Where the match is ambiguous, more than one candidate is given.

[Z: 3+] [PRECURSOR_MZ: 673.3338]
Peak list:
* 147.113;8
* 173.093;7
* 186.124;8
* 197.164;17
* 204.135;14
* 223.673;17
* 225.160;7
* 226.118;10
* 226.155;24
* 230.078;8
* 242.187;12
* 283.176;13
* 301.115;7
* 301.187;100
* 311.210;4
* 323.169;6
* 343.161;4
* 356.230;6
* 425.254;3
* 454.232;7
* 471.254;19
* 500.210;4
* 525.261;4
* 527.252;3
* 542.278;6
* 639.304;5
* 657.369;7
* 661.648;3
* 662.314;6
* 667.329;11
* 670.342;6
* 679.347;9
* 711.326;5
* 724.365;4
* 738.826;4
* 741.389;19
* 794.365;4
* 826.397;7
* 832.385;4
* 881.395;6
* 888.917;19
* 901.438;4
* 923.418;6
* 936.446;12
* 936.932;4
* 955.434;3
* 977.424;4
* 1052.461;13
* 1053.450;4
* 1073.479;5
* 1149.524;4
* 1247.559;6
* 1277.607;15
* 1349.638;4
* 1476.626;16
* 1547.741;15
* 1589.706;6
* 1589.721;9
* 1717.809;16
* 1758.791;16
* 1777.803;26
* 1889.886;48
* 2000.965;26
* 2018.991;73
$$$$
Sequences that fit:
1. KLNDAQAPKEEDNNKPGK + a sodium ion in place of a proton (+21.982 Da) (site open) (confidence 0.90)
From protein: Immunoglobulin G-binding protein A (spa, P38507); Protein positions: 319-336; Protein's organism: Staphylococcus aureus; Measured neutral mass: 2016.980 Da
Peak annotations: 147.113 = y(1), 204.135 = y(2), 301.187 = y(3), 657.369 = y(6), 794.365 = y(7), 923.418 = y(8), 1052.461 = y(9), 1277.607 = y(11), 639.304 = y(11)(2+), 1547.741 = y(14), 888.917 = y(16)(2+), 1889.886 = y(17), 242.187 = b(2), 356.230 = b(3), 471.254 = b(4), 670.342 = b(6), 741.389 = b(7), 1589.721 = b(14), 1717.809 = b(15), 936.446 = b(17)(2+), 186.124 = y(2)-H2O, 283.176 = y(3)-H2O, 1758.791 = y(16)-H2O, 936.932 = y(17)-NH3(2+), 225.160 = b(2)-NH3, 454.232 = b(4)-NH3, 525.261 = b(5)-NH3, 724.365 = b(7)-NH3, 667.329 = prec-H2O(3+), 226.155 = internal PK, 230.078 = internal ND, 301.115 = internal NDA, 343.161 = internal LND

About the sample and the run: This sample is of Saccharomyces cerevisiae origin. Recorded for this sample: material: cell lysate; extract: GFP-Trap immunoprecipitate. Proteolysis was carried out with trypsin. Instrument for these spectra: Q Exactive HF. The software merged each recognised isotope cluster into one peak at charge 1.